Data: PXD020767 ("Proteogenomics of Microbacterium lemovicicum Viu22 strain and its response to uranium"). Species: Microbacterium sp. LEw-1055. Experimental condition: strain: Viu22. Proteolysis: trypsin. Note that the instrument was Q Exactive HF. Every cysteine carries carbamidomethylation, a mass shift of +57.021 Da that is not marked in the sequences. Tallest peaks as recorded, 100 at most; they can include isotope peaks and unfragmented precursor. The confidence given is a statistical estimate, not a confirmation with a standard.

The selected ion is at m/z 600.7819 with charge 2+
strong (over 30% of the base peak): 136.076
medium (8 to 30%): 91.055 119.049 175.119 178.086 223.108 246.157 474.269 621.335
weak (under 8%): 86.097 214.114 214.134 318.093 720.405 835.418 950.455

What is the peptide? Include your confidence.
YSDDVFVEAR 99%

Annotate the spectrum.
* 175.12 = y1
* 246.16 = y2
* 474.27 = y4
* 621.34 = y5
* 720.41 = y6
* 835.42 = y7
* 950.46 = y8
* 223.11 = a2
* 318.09 = int(SDD)
* 136.08 = Imm-Y

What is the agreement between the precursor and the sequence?
Taking 600.7802 as the calculated m/z, the error equals +2.8 ppm.

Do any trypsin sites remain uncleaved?
Count: 0.

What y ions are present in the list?
y1, y2, y4, y5, y6, y7 and y8.

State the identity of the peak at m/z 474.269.
The signal at m/z 474.269 is annotated y4: the last 4 residues (VEAR), charge 1+.